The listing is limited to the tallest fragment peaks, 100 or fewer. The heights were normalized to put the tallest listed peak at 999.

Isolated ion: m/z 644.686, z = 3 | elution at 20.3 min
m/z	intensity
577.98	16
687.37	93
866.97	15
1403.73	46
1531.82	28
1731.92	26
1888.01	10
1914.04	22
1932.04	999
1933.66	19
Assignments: 687.37 is y7, 1403.73 is y13, 1531.82 is y14 +K, 1731.92 is y16 +SL, 577.98 is y16+++
Assignment: TVSLKPFTDQKPGTSGLR
Confidence in the match: low, 60%
Neutral mass: 1931.036 Da

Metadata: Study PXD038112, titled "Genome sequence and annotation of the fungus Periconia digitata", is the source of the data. Species of origin: Periconia digitata. Sample details: strain: Y3 (CNCM I-4278); material: mycelium. Proteins were proteolysed with trypsin. Run on timsTOF Pro.